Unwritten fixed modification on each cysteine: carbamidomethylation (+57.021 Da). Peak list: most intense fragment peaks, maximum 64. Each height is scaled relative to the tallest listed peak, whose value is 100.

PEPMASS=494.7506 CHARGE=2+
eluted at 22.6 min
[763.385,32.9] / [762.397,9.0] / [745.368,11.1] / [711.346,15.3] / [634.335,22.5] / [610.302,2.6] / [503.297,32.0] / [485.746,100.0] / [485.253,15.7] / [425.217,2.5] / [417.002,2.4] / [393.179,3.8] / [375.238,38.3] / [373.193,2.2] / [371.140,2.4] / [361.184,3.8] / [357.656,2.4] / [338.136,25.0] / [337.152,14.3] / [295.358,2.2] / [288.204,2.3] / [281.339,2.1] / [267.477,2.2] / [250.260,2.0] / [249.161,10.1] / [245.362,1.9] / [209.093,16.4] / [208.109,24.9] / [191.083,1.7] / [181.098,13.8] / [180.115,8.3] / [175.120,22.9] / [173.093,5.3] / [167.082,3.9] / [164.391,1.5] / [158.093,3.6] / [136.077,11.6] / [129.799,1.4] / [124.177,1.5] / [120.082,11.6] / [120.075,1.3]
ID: Q(+0.98)PQMQSLR
Confidence in the match: 75%
Alternative assignments: QPQ(+0.98)MQSLR 25%
Species: Homo sapiens
Observed mass: 987.487 Da
Annotated peaks for the first candidate:
mz,ion
175.120,y1
288.204,y2
375.238,y3
503.297,y4
634.335,y5
762.397,y6
158.093,y1-NH3
745.368,y6-NH3
373.193,y6-NH3²⁺
209.093,b2-H2O
337.152,b3-H2O
338.136,b3-NH3
485.746,precursor-H2O²⁺

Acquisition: The sample derives from Homo sapiens. Fragmentation = HCD.